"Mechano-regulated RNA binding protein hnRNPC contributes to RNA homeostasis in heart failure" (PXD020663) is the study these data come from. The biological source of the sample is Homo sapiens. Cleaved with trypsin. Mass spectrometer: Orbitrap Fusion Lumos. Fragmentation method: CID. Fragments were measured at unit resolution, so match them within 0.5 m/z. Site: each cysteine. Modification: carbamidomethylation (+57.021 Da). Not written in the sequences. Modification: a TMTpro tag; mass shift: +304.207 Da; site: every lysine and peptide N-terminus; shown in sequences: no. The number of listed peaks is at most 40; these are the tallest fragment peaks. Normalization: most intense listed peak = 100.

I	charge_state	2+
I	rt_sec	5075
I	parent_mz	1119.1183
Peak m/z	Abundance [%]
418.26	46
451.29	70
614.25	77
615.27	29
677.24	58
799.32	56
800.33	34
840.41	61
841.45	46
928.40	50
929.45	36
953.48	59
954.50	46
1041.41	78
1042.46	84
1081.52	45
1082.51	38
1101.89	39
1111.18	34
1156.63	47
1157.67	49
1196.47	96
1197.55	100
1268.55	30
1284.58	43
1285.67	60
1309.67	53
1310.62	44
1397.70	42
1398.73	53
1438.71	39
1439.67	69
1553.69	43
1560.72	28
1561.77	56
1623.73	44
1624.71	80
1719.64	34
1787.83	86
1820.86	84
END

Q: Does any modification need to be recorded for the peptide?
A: No.

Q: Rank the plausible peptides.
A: ITSAYLQDIENAYK
Confidence: 0.99

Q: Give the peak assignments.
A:
ion	m/z
b1	418.26
y1	451.29
y2	614.25
y2 13C	615.27
b4	677.24
y4	799.32
y4 13C	800.33
b5	840.41
y5	928.40
y5 13C	929.45
b6	953.48
b6 13C	954.50
y6	1041.41
b7	1081.52
b7 13C	1082.51
y7	1156.63
b8	1196.47
y8	1284.58
b9	1309.67
b9 13C	1310.62
y9	1397.70
b10	1438.71
y10	1560.72
b12	1623.73

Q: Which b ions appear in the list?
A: b1, b4, b5, b6, b7, b8, b9, b10 and b12.

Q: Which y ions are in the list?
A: y1, y2, y4, y5, y6, y7, y8, y9 and y10.